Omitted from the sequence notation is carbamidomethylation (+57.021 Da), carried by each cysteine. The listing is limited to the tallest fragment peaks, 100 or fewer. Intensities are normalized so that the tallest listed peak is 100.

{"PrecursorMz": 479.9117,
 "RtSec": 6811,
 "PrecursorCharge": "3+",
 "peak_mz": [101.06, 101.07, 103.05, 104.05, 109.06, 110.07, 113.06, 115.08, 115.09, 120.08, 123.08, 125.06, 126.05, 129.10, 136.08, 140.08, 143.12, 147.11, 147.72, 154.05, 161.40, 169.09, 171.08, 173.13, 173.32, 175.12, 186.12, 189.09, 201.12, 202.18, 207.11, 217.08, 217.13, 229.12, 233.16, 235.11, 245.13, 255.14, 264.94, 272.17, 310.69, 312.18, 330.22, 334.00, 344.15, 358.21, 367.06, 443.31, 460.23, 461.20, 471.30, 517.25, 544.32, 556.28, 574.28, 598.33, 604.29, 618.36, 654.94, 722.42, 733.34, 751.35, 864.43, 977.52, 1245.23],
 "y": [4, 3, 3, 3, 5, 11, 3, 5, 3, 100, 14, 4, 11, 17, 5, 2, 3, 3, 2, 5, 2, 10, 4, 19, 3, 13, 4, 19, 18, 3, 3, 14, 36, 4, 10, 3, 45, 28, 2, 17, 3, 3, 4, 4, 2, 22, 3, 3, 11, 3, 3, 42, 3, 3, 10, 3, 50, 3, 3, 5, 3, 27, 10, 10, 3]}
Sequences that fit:
  SEPFIIFSGGMPR [99%]
Mods: none
Precursor error: +0.7 ppm
Share of listed intensity explained: 69%
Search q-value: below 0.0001
From protein: LLGL (MEDL_1869, A0A8S3PRL2)
Residues whose order the peaks leave open: S1-E2, P3-F4, G10-M11
Ions assigned: F immonium = 120.08 | y6 = 604.29 | PF internal = 245.13 | y5 = 517.25 | PF-CO internal = 217.13 | y2-NH3 = 255.14 | y7 = 751.35 | PFI internal = 358.21 | a2 = 189.09 | y2 = 272.17 | b2 = 217.08 | y1 = 175.12 | y4 = 460.23 | y8 = 864.43 | b5 = 574.28 | y9 = 977.52 | PFIIF internal = 618.36 | y7-H2O = 733.34 | M immonium = 104.05 | FS internal = 235.11 | b5-H2O = 556.28 | PFII internal = 471.30 | b4 = 461.20 | FS-CO internal = 207.11

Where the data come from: The biological material was derived from Mytilus edulis. Sample conditions: material: digestive gland mitochondria; extract: phosphoprotein enrichment; treatment: hypoxia-reoxygenation (10 min anoxia, 15 min reoxygenation). Digestion was done with trypsin. Mass spectrometer used: Q Exactive.